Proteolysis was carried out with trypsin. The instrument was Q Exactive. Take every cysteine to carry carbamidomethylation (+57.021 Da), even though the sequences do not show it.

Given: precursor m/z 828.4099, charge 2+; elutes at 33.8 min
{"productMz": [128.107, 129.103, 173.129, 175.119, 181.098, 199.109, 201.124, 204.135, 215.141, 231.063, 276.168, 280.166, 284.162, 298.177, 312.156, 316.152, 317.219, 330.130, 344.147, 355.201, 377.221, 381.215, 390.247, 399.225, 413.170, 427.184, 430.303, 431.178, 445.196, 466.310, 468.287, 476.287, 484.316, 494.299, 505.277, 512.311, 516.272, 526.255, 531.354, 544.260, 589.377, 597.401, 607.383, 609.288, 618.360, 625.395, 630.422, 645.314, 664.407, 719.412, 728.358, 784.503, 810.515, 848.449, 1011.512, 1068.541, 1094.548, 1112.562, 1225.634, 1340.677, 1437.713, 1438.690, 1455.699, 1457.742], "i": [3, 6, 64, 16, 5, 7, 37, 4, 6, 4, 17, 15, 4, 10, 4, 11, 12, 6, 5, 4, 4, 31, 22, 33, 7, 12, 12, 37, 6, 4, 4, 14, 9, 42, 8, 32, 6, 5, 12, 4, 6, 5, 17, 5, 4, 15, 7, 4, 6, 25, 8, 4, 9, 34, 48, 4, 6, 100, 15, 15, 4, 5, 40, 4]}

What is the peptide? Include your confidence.
1) TVDDITYETLDSKR, high

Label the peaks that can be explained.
[(1112.56, "y9+"), (173.13, "a2+"), (1011.51, "y8+"), (1455.70, "y12+"), (431.18, "b4+"), (201.12, "b2+"), (848.45, "y7+"), (719.41, "y6+"), (390.25, "y3+"), (175.12, "y1+"), (1340.68, "y11+"), (1225.63, "y10+"), (316.15, "b3+"), (728.36, "y12++"), (505.28, "y4+"), (413.17, "b4-H2O+"), (445.20, "DDIT internal"), (215.14, "IT internal"), (1094.55, "y9-H2O+"), (330.13, "VDD internal"), (526.26, "b5-H2O+"), (1438.69, "y12-NH3+"), (344.15, "DDI internal"), (231.06, "DD internal"), (618.36, "y5+"), (544.26, "b5+"), (645.31, "b6+")]